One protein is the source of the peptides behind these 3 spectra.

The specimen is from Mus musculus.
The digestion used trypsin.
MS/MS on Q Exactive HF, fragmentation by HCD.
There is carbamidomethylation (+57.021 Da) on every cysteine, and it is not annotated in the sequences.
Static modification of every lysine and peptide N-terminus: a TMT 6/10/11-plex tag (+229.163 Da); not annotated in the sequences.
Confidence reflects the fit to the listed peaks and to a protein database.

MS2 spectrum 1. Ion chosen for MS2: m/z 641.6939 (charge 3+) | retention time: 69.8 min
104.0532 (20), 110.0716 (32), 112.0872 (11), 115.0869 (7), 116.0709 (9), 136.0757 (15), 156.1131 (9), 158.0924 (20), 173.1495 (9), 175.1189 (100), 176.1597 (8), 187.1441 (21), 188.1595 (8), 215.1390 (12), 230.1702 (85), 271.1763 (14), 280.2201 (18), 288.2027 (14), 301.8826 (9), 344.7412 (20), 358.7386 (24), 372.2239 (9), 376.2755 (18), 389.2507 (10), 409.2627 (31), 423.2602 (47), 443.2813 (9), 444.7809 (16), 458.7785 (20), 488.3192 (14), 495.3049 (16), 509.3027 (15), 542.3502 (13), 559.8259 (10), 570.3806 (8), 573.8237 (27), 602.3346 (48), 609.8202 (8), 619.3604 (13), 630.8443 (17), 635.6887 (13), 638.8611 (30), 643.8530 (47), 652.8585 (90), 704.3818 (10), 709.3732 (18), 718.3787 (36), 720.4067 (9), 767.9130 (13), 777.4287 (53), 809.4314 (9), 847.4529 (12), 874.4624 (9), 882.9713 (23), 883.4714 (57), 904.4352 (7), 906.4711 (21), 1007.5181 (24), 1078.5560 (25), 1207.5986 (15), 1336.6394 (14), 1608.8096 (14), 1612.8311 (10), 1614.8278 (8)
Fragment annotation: 175.1189 = y1 +R | 288.2027 = y2 +L | 389.2507 = y3 +T | 488.3192 = y4 +V | 619.3604 = y5 +M | 720.4067 = y6 +T | 777.4287 = y7 +G | 906.4711 = y8 +E | 1007.5181 = y9 +T | 1078.5560 = y10 +A | 1207.5986 = y11 +E | 1336.6394 = y12 +E | 358.7386 = b2 2+ +KE | 423.2602 = b3 2+ +E | 458.7785 = b4 2+ +A | 509.3027 = b5 2+ +T | 573.8237 = b6 2+ +E | 602.3346 = b7 2+ +G | 652.8585 = b8 2+ +T | 718.3787 = b9 2+ +M | 767.9130 = b10 2+ +V | 158.0924 = y1-NH3 | 271.1763 = y2-NH3 | 372.2239 = y3-NH3 | 643.8530 = b8-H2O 2+ | 709.3732 = b9-H2O 2+ | 809.4314 = b11-H2O 2+ | 635.6887 = precursor-H2O 3+ | 187.1441 = internal-TL-CO | 215.1390 = internal-TL | 104.0532 = immonium M | 112.0872 = immonium R-NH3 | 230.1702 = tag ion
Sequence: KEEATEGTMVTLR
ID confidence: 99%

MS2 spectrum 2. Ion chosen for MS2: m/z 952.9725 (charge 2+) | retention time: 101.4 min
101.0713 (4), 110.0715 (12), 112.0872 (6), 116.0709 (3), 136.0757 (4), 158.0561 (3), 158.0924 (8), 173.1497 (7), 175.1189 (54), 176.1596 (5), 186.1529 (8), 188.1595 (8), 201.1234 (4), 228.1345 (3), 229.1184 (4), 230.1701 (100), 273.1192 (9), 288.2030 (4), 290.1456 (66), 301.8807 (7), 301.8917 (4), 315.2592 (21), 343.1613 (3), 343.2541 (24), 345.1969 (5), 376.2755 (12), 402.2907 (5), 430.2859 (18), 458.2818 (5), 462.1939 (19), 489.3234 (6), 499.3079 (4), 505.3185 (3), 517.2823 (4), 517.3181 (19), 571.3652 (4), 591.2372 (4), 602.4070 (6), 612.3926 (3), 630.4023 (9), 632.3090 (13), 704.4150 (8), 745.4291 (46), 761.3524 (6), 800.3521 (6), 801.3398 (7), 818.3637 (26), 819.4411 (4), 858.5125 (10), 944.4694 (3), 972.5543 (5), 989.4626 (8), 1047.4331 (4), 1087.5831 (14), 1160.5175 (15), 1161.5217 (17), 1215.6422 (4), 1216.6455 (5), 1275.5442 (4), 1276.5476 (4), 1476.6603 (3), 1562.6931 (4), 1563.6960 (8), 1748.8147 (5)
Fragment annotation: 175.1189 = y1 +R | 290.1456 = y2 +D | 462.1939 = y4 +GD | 591.2372 = y5 +E | 818.3637 = y7 +QV | 1047.4331 = y9 +ND | 1160.5175 = y10 +L | 1275.5442 = y11 +D | 1562.6931 = y14 +SSI | 343.2541 = b1 +L | 430.2859 = b2 +S | 517.3181 = b3 +S | 630.4023 = b4 +I | 745.4291 = b5 +D | 858.5125 = b6 +L | 972.5543 = b7 +N | 1087.5831 = b8 +D | 1215.6422 = b9 +Q | 158.0924 = y1-NH3 | 273.1192 = y2-NH3 | 800.3521 = y7-H2O | 801.3398 = y7-NH3 | 499.3079 = b3-H2O | 612.3926 = b4-H2O | 315.2592 = a1 | 402.2907 = a2 | 489.3234 = a3 | 602.4070 = a4 | 201.1234 = internal-SI | 228.1345 = internal-LN | 229.1184 = internal-ID | 343.1613 = internal-DLN | 101.0713 = immonium Q | 112.0872 = immonium R-NH3 | 230.1701 = tag ion | 1161.5217 = y10 isotope | 1216.6455 = b9 isotope | 1276.5476 = y11 isotope | 1563.6960 = y14 isotope
Sequence: LSSIDLNDQVEGDDR
ID confidence: 99%

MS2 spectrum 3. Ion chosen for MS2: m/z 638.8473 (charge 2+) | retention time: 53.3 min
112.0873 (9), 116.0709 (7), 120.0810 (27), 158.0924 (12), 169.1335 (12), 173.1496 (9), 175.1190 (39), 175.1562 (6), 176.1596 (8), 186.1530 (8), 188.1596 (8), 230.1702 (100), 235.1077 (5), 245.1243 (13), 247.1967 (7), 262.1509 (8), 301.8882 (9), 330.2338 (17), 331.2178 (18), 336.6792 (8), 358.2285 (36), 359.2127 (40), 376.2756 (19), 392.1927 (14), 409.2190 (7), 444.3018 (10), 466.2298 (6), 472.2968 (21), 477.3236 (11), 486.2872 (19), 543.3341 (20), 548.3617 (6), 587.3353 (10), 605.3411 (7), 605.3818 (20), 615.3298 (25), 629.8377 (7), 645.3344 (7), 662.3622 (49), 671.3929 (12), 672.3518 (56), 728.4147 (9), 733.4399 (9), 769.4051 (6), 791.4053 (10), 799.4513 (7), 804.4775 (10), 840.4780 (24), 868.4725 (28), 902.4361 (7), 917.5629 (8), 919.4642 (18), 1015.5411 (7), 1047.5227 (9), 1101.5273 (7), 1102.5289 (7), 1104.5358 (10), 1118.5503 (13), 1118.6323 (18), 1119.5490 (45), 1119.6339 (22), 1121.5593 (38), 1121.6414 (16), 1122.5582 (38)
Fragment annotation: 175.1190 = y1 +R | 262.1509 = y2 +S | 409.2190 = y3 +F | 605.3411 = y5 +PV | 662.3622 = y6 +G | 791.4053 = y7 +E | 919.4642 = y8 +Q | 358.2285 = b1 +Q | 486.2872 = b2 +Q | 615.3298 = b3 +E | 672.3518 = b4 +G | 769.4051 = b5 +P | 868.4725 = b6 +V | 1015.5411 = b7 +F | 158.0924 = y1-NH3 | 245.1243 = y2-NH3 | 392.1927 = y3-NH3 | 645.3344 = y6-NH3 | 902.4361 = y8-NH3 | 330.2338 = a1 | 587.3353 = a3 | 840.4780 = a6 | 629.8377 = precursor-H2O 2+ | 112.0873 = immonium R-NH3 | 120.0810 = immonium F | 230.1702 = tag ion
Sequence: QQEGPVFSR
ID confidence: 99%
Further peaks fit a co-eluting peptide: ELAQGATK, charge 2, m/z 638.39; its peaks: 376.2756 = y1 | 472.2968 = b2 | 477.3236 = y2 | 543.3341 = b3 | 548.3617 = y3 | 605.3818 = y4 | 671.3929 = b4 | 728.4147 = b5 | 733.4399 = y5 | 799.4513 = b6 | 804.4775 = y6 | 917.5629 = y7

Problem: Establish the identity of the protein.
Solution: Obscurin (Obscn, A2AAJ9).